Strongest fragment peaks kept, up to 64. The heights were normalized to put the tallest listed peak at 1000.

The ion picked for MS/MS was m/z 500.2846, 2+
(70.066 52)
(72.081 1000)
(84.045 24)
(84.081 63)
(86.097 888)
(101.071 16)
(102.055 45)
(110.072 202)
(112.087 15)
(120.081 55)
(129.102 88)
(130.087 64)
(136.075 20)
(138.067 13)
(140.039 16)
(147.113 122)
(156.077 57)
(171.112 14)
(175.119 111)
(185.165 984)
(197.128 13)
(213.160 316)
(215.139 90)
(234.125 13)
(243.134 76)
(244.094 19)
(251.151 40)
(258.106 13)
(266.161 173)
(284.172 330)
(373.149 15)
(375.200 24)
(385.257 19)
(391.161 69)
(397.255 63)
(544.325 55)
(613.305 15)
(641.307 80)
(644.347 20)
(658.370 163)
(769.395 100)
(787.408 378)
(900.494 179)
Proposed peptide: VLENFLHK (prob. 50%); else VIENFLHK (prob. 50%)
These differ only by I and L, which have the same mass.
Measured neutral mass: 998.555 Da
Peaks accounted for for the leading candidate:
(70.066 52) [?]
(72.081 1000) [imm. V]
(84.045 24) [imm. E-18]
(84.081 63) [imm. K-17]
(86.097 888) [imm. L/I]
(101.071 16) [?]
(102.055 45) [imm. E]
(110.072 202) [imm. H]
(112.087 15) [?]
(120.081 55) [imm. F]
(129.102 88) [y1-18]
(130.087 64) [y1-17]
(136.075 20) [?]
(138.067 13) [?]
(140.039 16) [?]
(147.113 122) [y1]
(156.077 57) [?]
(171.112 14) [?]
(175.119 111) [?]
(185.165 984) [a2]
(197.128 13) [?]
(213.160 316) [b2]
(215.139 90) [int. LE-28]
(234.125 13) [?]
(243.134 76) [int. LE]
(244.094 19) [int. EN]
(251.151 40) [int. LH]
(258.106 13) [?]
(266.161 173) [y2-18]
(284.172 330) [y2]
(373.149 15) [int. ENF-18]
(375.200 24) [int. NFL]
(385.257 19) [?]
(391.161 69) [int. ENF]
(397.255 63) [y3]
(544.325 55) [y4]
(613.305 15) [?]
(641.307 80) [?]
(644.347 20) [?]
(658.370 163) [y5]
(769.395 100) [y6-18]
(787.408 378) [y6]
(900.494 179) [y7]

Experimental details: This sample is of Microbacterium sp. origin. The sample: strain: HG3. The peptides come from proteins digested with trypsin. Instrument used: Q Exactive HF.